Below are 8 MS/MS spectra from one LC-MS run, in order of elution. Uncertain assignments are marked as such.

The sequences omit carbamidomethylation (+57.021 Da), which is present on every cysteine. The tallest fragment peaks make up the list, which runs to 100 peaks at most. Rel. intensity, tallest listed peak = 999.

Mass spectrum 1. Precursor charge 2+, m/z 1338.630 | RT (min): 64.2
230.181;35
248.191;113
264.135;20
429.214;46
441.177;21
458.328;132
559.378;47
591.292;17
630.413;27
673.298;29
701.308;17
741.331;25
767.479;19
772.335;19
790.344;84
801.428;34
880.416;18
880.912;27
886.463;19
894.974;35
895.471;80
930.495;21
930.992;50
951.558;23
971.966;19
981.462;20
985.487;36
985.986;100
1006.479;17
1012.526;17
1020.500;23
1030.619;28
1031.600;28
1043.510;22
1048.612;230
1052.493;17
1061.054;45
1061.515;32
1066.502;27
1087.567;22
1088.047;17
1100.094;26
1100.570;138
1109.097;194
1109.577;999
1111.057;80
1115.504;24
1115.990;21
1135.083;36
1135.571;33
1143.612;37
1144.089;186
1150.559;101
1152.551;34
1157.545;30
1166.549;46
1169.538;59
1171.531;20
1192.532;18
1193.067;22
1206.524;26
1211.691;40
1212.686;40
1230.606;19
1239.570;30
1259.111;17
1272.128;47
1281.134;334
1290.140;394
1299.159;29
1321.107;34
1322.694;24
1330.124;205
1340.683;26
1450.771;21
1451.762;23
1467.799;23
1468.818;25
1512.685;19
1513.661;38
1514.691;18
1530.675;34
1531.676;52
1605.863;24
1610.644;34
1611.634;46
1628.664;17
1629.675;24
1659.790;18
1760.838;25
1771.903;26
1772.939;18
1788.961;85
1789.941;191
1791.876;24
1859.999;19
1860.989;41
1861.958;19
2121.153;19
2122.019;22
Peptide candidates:
1) EYS[Phospho]PPYAPSHQQYPPSHATPLPK[Label:2H(4)] (very high)
Modifications: phosphorylation on S3 and a SILAC label on K23; Calculated monoisotopic mass: 2675.2359 Da; Bonds covered: 12 of 22; Order not fixed by the main ion series: E1-S3, P4-Y6, P8-H10, P15-S16, P20-L21, P22-K23
Fragment ions: y2-H2O at 230.181, y2 at 248.191, internal PPYA at 429.214, y4 at 458.328, y5 at 559.378, internal PPSHAT at 591.292, y6 at 630.413, internal PSHQQY at 741.331, y7 at 767.479, b7-H3PO4 at 790.344, y16-NH3++ at 886.463, y16++ at 894.974, y17++ at 930.495, y9 at 951.558, y10-H2O at 1030.619, y10-NH3 at 1031.600, y10 at 1048.612, y20-H2O++ at 1100.094, y20-NH3++ at 1100.570, y20++ at 1109.097, y21-H3PO4++ at 1143.612, b21-NH3++ at 1206.524, y11 at 1211.691, y11 isotope at 1212.686, b11-H3PO4 at 1239.570, y12-NH3 at 1322.694, parent-NH3++ at 1330.124, y13-NH3 at 1450.771, y13 at 1467.799, b13-H3PO4 at 1530.675, b13-H3PO4 isotope at 1531.676, b13-H2O at 1610.644, b13-NH3 at 1611.634, b13 at 1628.664, b13 isotope at 1629.675, y16-NH3 at 1771.903, y16 at 1788.961, y17 at 1859.999, y17 isotope at 1860.989

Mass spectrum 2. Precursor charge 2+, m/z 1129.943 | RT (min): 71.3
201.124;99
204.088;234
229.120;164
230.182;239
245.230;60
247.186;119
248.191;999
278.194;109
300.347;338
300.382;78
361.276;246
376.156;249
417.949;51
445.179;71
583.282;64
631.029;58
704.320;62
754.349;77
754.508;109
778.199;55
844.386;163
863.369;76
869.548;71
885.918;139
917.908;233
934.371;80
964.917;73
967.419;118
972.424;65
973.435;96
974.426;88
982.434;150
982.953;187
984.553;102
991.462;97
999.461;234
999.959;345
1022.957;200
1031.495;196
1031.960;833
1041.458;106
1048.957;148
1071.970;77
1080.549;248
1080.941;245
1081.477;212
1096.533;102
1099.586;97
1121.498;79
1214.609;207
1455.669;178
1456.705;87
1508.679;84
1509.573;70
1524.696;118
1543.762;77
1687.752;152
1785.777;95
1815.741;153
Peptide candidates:
1) VEM[Oxidation]YS[Phospho]GS[Phospho]DDDDDFNK[Label:2H(4)]LPK[Label:2H(4)] (moderate)
2) VEM[Oxidation]Y[Phospho]S[Phospho]GSDDDDDFNK[Label:2H(4)]LPK[Label:2H(4)] (very low)
3) VEM[Oxidation]Y[Phospho]SGS[Phospho]DDDDDFNK[Label:2H(4)]LPK[Label:2H(4)] (very low)
Fragment ions (best match): a2 at 201.124, b2 at 229.120, y2-H2O at 230.182, y2 at 248.191, y3 at 361.276, b3 at 376.156, y6 at 754.508, y7 at 869.548, y8 at 984.553, parent-H3PO4++ at 1080.941, y9 at 1099.586, y10 at 1214.609, y13-H3PO4 at 1455.669, y15-H3PO4 at 1785.777

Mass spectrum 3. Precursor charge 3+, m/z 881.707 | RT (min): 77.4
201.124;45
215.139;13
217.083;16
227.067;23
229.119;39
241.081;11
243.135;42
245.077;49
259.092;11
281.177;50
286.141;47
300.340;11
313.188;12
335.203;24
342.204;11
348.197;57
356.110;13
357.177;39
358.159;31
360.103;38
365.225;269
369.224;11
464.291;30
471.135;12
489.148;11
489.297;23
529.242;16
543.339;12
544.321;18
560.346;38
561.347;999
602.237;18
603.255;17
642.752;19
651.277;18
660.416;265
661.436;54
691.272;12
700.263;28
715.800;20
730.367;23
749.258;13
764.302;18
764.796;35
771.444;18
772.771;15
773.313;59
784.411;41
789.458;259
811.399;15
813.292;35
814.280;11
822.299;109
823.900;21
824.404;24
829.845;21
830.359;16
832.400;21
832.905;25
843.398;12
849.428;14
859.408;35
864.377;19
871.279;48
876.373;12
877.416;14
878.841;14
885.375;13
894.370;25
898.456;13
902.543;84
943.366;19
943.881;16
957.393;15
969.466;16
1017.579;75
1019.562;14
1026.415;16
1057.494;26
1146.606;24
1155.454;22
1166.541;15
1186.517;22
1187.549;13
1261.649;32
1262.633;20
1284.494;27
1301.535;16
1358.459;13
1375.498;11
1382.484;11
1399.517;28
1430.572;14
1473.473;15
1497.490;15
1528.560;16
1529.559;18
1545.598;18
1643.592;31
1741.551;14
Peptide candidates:
1) VADAK[Label:2H(4)]GDS[Phospho]ES[Phospho]EEDEDLEVPVPSR[Label:13C(6)] (very high)
Modifications: a SILAC label on K5, phosphorylation on S8, phosphorylation on S10 and a heavy SILAC label on R23; Calculated monoisotopic mass: 2642.0919 Da; Bonds covered: 13 of 22; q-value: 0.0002; Order not fixed by the main ion series: V1-D3, G6-E9, S10-E12, P21-R23
Fragment ions: internal DL-CO at 201.124, internal LE-CO at 215.139, internal ED-CO at 217.083, internal ED-H2O at 227.067, internal DL at 229.119, internal EE-H2O at 241.081, internal LE at 243.135, internal ED at 245.077, internal EE at 259.092, y5++ at 281.177, b3 at 286.141, internal LEV at 342.204, y3-NH3 at 348.197, b4 at 357.177, internal EDL at 358.159, internal DED at 360.103, y3 at 365.225, y4 at 464.291, internal EDED at 489.148, b5 at 489.297, y5-H2O at 543.339, y5-NH3 at 544.321, y5 at 561.347, b12-H3PO4++ at 642.752, y6 at 660.416, b13-H3PO4++ at 700.263, b8-H3PO4 at 730.367, b13++ at 749.258, b14-H3PO4++ at 764.796, y7-H2O at 771.444, y7 at 789.458, b15-H3PO4++ at 822.299, b9-H3PO4 at 859.408, b15++ at 871.279, b16-H3PO4++ at 878.841, y8 at 902.543, b17-H3PO4++ at 943.366, b9 at 957.393, y9 at 1017.579, b10-H3PO4 at 1026.415, y10 at 1146.606, b11-H3PO4 at 1155.454, y11 at 1261.649, b12-H3PO4 at 1284.494, b12 at 1382.484, b13-H3PO4 at 1399.517, b13 at 1497.490, b14-H3PO4 at 1528.560, b14-H3PO4 isotope at 1529.559, b15-H3PO4 at 1643.592, b15 at 1741.551

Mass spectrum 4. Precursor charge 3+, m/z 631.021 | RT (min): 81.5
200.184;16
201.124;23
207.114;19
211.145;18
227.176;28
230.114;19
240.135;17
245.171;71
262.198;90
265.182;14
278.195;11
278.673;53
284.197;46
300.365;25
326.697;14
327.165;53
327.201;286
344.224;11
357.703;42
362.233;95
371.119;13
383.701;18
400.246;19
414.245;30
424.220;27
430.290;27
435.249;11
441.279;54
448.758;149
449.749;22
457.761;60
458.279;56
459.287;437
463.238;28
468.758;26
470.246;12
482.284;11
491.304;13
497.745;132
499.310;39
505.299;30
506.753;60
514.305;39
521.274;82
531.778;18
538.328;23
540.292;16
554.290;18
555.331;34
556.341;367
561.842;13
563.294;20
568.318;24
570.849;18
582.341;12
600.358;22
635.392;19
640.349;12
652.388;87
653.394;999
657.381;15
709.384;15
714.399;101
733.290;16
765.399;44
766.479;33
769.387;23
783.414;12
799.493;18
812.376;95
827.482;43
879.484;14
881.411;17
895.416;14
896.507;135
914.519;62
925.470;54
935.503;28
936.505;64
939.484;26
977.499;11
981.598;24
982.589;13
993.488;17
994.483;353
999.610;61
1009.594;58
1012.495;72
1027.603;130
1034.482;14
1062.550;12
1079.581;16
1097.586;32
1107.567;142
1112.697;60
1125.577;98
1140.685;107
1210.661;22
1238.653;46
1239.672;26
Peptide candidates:
1) VR[Label:13C(6)]PAS[Phospho]TGGLSLLPPPPGGK[Label:2H(4)] (moderate)
2) VR[Label:13C(6)]PAST[Phospho]GGLSLLPPPPGGK[Label:2H(4)] (very low)
Fragment ions (best match): internal LS at 201.124, internal LP at 211.145, internal LL at 227.176, b2-NH3 at 245.171, b2 at 262.198, y3 at 265.182, y6++ at 278.673, y7++ at 327.201, y4-H2O at 344.224, b8-H3PO4++ at 357.703, y4 at 362.233, b9-H3PO4++ at 414.245, b4 at 430.290, b10-H3PO4++ at 457.761, y5 at 459.287, b9++ at 463.238, b10-H2O++ at 497.745, b5-H3PO4 at 499.310, b10++ at 506.753, b11-H3PO4++ at 514.305, b11-H2O++ at 554.290, y6 at 556.341, b11++ at 563.294, b12-H3PO4++ at 570.849, b6-H3PO4 at 600.358, y7 at 653.394, b7-H3PO4 at 657.381, b8-H3PO4 at 714.399, y8 at 766.479, b8 at 812.376, b9-H3PO4 at 827.482, y18++ at 896.507, b10-H3PO4 at 914.519, b9 at 925.470, b10-H2O at 994.483, b10 at 1012.495, b11-H3PO4 at 1027.603, a11 at 1097.586, b11-H2O at 1107.567, b11 at 1125.577, b12-H3PO4 at 1140.685, a12 at 1210.661, b12 at 1238.653

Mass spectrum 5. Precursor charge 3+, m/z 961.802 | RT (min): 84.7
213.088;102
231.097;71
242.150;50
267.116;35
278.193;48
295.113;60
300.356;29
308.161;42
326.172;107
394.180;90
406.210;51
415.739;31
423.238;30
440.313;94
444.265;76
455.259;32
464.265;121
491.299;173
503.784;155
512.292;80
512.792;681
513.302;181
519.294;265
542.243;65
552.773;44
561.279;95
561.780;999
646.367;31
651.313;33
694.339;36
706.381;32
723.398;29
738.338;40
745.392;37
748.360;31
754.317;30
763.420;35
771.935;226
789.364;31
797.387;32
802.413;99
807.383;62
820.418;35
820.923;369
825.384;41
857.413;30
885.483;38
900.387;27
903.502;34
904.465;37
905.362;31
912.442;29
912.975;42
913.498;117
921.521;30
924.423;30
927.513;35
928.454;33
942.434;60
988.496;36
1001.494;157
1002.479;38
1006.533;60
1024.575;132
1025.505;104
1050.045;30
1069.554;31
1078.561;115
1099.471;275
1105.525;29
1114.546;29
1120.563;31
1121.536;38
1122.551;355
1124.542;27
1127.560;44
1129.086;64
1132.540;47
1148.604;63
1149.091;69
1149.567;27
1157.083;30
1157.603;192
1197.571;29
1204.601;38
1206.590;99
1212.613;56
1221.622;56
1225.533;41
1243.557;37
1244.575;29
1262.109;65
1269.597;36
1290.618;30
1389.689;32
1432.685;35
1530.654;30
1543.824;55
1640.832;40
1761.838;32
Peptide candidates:
1) ETIQGTGSWGPEPPGPGIPPAYSS[Phospho]PR[Label:13C(6)]R[Label:13C(6)] (moderate)
2) ETIQGTGSWGPEPPGPGIPPAYS[Phospho]SPR[Label:13C(6)]R[Label:13C(6)] (very low)
Fragment ions (best match): b2-H2O at 213.088, b2 at 231.097, internal IQ at 242.150, b3-H2O at 326.172, internal PPGPG at 406.210, y7-H3PO4++ at 415.739, y3 at 440.313, y8-H3PO4++ at 464.265, y9-H3PO4++ at 512.792, internal PPGPGI at 519.294, y9-H2O++ at 552.773, y9++ at 561.780, y12-H3PO4++ at 646.367, y5 at 694.339, y14-H3PO4++ at 723.398, y15-H3PO4++ at 771.935, y15++ at 820.923, y6 at 857.413, y18-H3PO4++ at 913.498, y8-H3PO4 at 927.513, y7 at 928.454, b9-H2O at 942.434, y19-H3PO4++ at 1006.533, y9-H3PO4 at 1024.575, y8 at 1025.505, y20-H3PO4++ at 1050.045, y21-H3PO4++ at 1078.561, y9-NH3 at 1105.525, y9 at 1122.551, y21++ at 1127.560, y22-H3PO4++ at 1129.086, y23-H3PO4++ at 1157.603, y23-H2O++ at 1197.571, y23++ at 1206.590, y24-H3PO4++ at 1221.622, b12-H2O at 1225.533, b12 at 1243.557, y24-NH3++ at 1262.109, y12 at 1389.689, y15 at 1640.832, b18 at 1761.838

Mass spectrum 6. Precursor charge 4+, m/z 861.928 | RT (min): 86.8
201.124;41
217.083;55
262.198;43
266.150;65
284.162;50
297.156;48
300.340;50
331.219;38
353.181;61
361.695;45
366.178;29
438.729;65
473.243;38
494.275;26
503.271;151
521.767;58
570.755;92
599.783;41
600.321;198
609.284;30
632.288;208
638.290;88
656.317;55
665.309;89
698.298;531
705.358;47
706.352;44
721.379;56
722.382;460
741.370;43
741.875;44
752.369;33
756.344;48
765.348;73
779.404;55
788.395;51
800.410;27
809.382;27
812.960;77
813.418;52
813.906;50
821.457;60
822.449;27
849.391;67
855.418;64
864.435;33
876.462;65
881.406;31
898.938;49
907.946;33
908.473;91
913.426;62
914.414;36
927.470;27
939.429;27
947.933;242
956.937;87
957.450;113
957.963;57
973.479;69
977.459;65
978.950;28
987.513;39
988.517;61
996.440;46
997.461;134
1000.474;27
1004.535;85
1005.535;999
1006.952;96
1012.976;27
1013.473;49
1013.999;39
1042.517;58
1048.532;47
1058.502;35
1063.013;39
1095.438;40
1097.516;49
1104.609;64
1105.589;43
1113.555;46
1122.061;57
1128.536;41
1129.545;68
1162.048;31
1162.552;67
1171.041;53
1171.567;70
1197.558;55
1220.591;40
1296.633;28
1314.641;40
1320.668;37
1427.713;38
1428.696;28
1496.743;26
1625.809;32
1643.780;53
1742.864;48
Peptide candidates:
1) R[Label:13C(6)]VS[Phospho]GPDPK[Label:2H(4)]PGSNCSPAQSVLSEVPSVPTNGMAK[Label:2H(4)] (high)
Modifications: a heavy SILAC label on R1, phosphorylation on S3, a SILAC label on K8 and a SILAC label on K33; Calculated monoisotopic mass: 3443.6761 Da; Bonds covered: 13 of 32; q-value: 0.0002; Order not fixed by the main ion series: R1-V2, S3-D6, P7-K8, P9-S14, P15-A16, V19-L20, S21-E22, P27-K33
Fragment ions: internal LS at 201.124, internal SE at 217.083, b2 at 262.198, internal VPS-H2O at 266.150, internal VPS at 284.162, internal PAQ at 297.156, b3-H3PO4 at 331.219, y7-NH3++ at 353.181, y7++ at 361.695, y10++ at 503.271, b6-H3PO4 at 600.321, b17+++ at 609.284, b18+++ at 638.290, b6 at 698.298, y7-NH3 at 705.358, y7 at 722.382, b14-H2O++ at 756.344, b14++ at 765.348, b16-H3PO4++ at 800.410, y8 at 821.457, b16++ at 849.391, b17-H3PO4++ at 864.435, b18-H3PO4++ at 907.946, y9 at 908.473, b17++ at 913.426, b8 at 927.470, b18-H2O++ at 947.933, b18++ at 956.937, y10-H2O at 987.513, y10-NH3 at 988.517, b19-H2O++ at 997.461, y10 at 1005.535, b20++ at 1063.013, b21-H2O++ at 1097.516, y11 at 1104.609, b22-H3PO4++ at 1122.061, b22-H2O++ at 1162.048, b22-NH3++ at 1162.552, b22++ at 1171.041, b23++ at 1220.591, y13 at 1320.668

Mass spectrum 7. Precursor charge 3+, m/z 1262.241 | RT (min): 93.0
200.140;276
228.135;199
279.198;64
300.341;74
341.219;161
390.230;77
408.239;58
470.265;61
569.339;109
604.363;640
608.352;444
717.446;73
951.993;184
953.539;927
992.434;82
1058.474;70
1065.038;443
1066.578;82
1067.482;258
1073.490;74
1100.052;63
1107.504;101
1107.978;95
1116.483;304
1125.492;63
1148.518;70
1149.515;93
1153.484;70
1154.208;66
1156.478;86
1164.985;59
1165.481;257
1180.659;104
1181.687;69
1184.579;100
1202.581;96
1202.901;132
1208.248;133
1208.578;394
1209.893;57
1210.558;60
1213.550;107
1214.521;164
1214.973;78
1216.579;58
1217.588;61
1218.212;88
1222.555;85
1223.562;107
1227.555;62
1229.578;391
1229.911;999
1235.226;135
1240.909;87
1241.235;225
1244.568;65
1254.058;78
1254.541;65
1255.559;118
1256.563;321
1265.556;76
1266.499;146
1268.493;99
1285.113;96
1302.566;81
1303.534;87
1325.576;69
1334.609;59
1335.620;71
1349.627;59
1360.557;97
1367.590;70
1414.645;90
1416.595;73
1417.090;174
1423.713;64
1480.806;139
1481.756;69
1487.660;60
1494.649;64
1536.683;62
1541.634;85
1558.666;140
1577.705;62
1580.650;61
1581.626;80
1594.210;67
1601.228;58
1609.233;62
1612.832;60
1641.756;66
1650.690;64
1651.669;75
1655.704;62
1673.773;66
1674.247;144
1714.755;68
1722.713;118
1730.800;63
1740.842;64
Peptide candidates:
1) NLLEENFEEHSM[Oxidation]S[Phospho]PER[Label:13C(6)]EMGNENIPSTVSTISR[Label:13C(6)] (moderate)
2) NLLEENFEEHS[Phospho]M[Oxidation]SPER[Label:13C(6)]EMGNENIPSTVSTISR[Label:13C(6)] (very low)
Fragment ions (best match): a2 at 200.140, b2 at 228.135, b3 at 341.219, b4 at 470.265, y5 at 569.339, y17++ at 951.993, y9 at 953.539, y19++ at 1065.038, y20++ at 1148.518, y11 at 1180.659, y21-NH3++ at 1213.550, y22-H3PO4++ at 1216.579, parent-H3PO4+++ at 1229.578, parent-H3PO4+++ isotope at 1229.911, parent-CH4SO+++ at 1240.909, parent-CH4SO+++ isotope at 1241.235, b10 at 1255.559, parent-NH3+++ at 1256.563, y22++ at 1265.556, y23-H3PO4++ at 1285.113, b11-NH3 at 1325.576, y24-H3PO4++ at 1349.627, b23-H3PO4++ at 1367.590, b23++ at 1416.595, b23++ isotope at 1417.090, y26-H3PO4++ at 1487.660, y26++ at 1536.683, b13-H3PO4 at 1558.666, y28-H3PO4++ at 1609.233, b14-H3PO4 at 1655.704, y29-H3PO4++ at 1673.773, y29++ at 1722.713, y16 at 1740.842

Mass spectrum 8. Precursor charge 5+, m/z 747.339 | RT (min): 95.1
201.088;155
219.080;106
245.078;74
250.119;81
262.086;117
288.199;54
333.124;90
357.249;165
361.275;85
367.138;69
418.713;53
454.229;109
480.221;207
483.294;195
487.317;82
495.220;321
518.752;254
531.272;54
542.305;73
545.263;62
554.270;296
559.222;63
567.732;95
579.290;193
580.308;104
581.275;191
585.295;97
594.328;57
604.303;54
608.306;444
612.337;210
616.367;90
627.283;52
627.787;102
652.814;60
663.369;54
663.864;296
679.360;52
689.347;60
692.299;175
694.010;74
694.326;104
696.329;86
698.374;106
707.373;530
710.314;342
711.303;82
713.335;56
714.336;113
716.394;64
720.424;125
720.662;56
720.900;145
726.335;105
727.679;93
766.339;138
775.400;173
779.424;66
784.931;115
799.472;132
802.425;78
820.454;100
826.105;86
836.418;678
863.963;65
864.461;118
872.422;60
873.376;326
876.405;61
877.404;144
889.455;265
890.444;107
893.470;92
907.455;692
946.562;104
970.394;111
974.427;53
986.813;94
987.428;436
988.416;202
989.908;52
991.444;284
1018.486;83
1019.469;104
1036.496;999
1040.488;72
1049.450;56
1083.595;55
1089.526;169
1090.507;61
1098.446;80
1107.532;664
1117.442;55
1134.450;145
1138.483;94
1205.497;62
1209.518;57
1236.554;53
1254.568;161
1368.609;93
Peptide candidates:
1) HNDIVDS[Phospho]DS[Phospho]DAEDR[Label:13C(6)]GTLSAELTAAHFGGGGGLLHK[Label:2H(4)] (low)
2) HNDIVDS[Phospho]DSDAEDR[Label:13C(6)]GT[Phospho]LSAELTAAHFGGGGGLLHK[Label:2H(4)] (very low)
3) HNDIVDSDS[Phospho]DAEDR[Label:13C(6)]GT[Phospho]LSAELTAAHFGGGGGLLHK[Label:2H(4)] (very low)
4) HNDIVDS[Phospho]DSDAEDR[Label:13C(6)]GTLS[Phospho]AELTAAHFGGGGGLLHK[Label:2H(4)] (very low)
Fragment ions (best match): y2 at 288.199, b3 at 367.138, b4 at 480.221, y11++ at 542.305, b5 at 579.290, y14++ at 663.864, b6 at 694.326, y16++ at 784.931, y9 at 799.472, y17++ at 820.454, y18++ at 863.963, y18++ isotope at 864.461, y11 at 1083.595, b20-H3PO4++ at 1098.446, b22-H3PO4++ at 1205.497

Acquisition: Species sampled: Homo sapiens. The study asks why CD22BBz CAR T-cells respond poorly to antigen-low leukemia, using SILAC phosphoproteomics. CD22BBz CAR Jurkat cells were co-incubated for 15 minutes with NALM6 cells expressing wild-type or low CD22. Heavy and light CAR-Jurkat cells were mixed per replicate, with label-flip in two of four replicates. Sample conditions: strain: Jurkat (CD22BBz CAR clone) co-incubated with NALM6; material: cells; time: 15 min co-incubation; extract: phosphopeptides (TiO2 and Fe-NTA enrichment); fraction: high pH fraction 11. Protein digestion was performed with trypsin. Spectra were recorded on Q Exactive HF-X using HCD fragmentation.